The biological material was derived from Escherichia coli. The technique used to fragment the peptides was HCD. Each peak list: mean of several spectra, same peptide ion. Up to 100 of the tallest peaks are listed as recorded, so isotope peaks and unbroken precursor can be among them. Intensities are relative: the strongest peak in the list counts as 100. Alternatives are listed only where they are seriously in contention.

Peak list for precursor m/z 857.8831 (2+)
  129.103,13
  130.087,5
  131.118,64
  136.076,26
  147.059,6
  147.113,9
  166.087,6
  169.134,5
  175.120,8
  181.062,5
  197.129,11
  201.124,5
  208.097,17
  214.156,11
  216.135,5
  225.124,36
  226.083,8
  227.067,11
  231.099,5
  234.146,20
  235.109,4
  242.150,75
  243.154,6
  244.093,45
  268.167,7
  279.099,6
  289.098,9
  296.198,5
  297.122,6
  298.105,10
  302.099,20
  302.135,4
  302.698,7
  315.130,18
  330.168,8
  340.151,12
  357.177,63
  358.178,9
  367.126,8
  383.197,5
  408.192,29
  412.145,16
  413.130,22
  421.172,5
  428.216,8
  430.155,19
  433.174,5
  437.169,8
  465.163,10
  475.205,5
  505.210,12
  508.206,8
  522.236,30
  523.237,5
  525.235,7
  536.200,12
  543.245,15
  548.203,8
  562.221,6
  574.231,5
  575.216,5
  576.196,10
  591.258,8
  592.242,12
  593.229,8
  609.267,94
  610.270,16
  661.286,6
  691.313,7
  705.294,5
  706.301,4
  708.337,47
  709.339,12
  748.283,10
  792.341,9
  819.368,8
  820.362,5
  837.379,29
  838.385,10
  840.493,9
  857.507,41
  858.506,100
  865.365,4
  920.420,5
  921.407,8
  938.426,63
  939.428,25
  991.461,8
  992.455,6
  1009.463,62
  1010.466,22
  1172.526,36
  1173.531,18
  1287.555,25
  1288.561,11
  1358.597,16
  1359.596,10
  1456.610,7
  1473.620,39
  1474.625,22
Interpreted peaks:
- y1-H2O, 129.10
- y1-NH3, 130.09
- immonium Y, 136.08
- y1, 147.11
- a2, 214.16
- y2-H2O, 216.14
- b2-NH3, 225.12
- internal-TE, 231.10
- y2, 234.15
- internal-YA, 235.11
- b2, 242.15
- b2 M+1, 243.15
- internal-QD, 244.09
- internal-DY, 279.10
- internal-NM[Carbamyl], 289.10
- internal-DAD, 302.10
- internal-ATE, 302.14
- internal-QDA, 315.13
- internal-TEV, 330.17
- b3-NH3, 340.15
- b3, 357.18
- b3 M+1, 358.18
- y3, 408.19
- internal-ADYA, 421.17
- b4, 428.22
- internal-QDAD, 430.16
- internal-DADY, 465.16
- internal-VSNM[Carbamyl], 475.21
- y4-NH3, 505.21
- y4, 522.24
- y4 M+1, 523.24
- b5-H2O, 525.24
- b5, 543.25
- y5-H2O, 591.26
- y5-NH3, 592.24
- y5, 609.27
- y5 M+1, 610.27
- y6-NH3, 691.31
- y6, 708.34
- y6 M+1, 709.34
- y14-H2O++, 792.34
- y7-H2O, 819.37
- y7-H2O M+1, 820.36
- y7, 837.38
- y7 M+1, 838.39
- y8-H2O, 920.42
- y8-NH3, 921.41
- y8, 938.43
- y8 M+1, 939.43
- y9-H2O, 991.46
- y9-H2O M+1, 992.46
- y9, 1009.46
- y9 M+1, 1010.47
- y10, 1172.53
- y10 M+1, 1173.53
- y11, 1287.56
- y11 M+1, 1288.56
- y12, 1358.60
- y12 M+1, 1359.60
- y13, 1473.62
- y13 M+1, 1474.63
Peptide call: IQDADYATEVSNM[Carbamyl]SK, 99%
PTMs: carbamylation on M13 | Bond coverage: 13 of 14 | Protein match: Flagellin (fliC, P04949) | Protein's organism: Escherichia coli | Order not shown by the fragments: I1-Q2